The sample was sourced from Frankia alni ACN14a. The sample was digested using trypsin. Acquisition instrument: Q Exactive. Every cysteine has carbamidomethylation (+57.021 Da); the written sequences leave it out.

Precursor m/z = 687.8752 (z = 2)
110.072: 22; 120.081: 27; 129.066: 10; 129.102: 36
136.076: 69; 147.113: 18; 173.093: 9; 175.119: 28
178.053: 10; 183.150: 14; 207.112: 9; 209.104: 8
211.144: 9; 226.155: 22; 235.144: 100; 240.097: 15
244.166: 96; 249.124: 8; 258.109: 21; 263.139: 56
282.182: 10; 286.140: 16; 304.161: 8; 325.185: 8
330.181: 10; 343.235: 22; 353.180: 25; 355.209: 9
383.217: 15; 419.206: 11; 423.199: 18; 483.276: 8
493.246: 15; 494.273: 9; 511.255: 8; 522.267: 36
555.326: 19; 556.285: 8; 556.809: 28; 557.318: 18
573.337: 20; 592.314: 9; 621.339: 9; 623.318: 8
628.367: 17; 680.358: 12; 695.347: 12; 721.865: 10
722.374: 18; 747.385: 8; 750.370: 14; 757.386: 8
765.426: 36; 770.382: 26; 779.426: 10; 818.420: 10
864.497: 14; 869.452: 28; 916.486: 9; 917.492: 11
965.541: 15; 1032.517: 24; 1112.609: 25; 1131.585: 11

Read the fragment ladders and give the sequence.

Charge 2+ and m/z 687.8752 put the neutral mass of the precursor at 1373.736 Da.

We read the y series from the C-terminus, starting from water plus a proton (19.018):
y1 147.113: +128.095 = K
y2 244.166: +97.053 = P
y3 343.235: +99.069 = V
y 628.367: +285.132 = possibly E + R, or V + W (order not shown)
y 765.426: +137.059 = H
y 864.497: +99.071 = V
y 965.541: +101.044 = T
y 1112.609: +147.068 = F
Whole peptide (MH+) minus the last y ion: 262.13 = possibly V + Y (order not shown)

In the b series, reading runs from the N-terminus and begins at a proton (1.007):
b2 263.139: +262.132 = possibly V + Y (order not shown)
b4 511.255: +248.116 = possibly F + T (order not shown)
b6 747.385: +236.130 = possibly H + V (order not shown)
b7 818.420: +71.035 = A
b8 917.492: +99.072 = V
b9 1032.517: +115.025 = D
b10 1131.585: +99.068 = V
Going from the last b ion to the whole peptide (MH+ minus water): 225.15 = possibly K + P (order not shown)

Putting the steps together: <262.132>FTVHAVDVPK. This is not a full sequence.

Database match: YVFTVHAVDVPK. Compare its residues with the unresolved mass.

262.132: YV, 262.132 by calculation
Peptide mass: 1373.734 Da (calculated).

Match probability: 0.99
Ions assigned:
- immonium H, 110.072
- immonium F, 120.081
- y1-H2O, 129.102
- immonium Y, 136.076
- y1, 147.113
- int. HA, 209.104
- y2-H2O, 226.155
- a2, 235.144
- y2, 244.166
- int. FT, 249.124
- b2, 263.139
- int. AVD, 286.140
- y3, 343.235
- y7++, 383.217
- int. HAVD, 423.199
- y9++, 483.276
- b4-H2O, 493.246
- b4, 511.255
- y10++, 556.809
- b5-H2O, 592.314
- y6, 628.367
- b6, 747.385
- y7, 765.426
- b7, 818.420
- y8, 864.497
- b8, 917.492
- y9, 965.541
- b9, 1032.517
- y10, 1112.609
- b10, 1131.585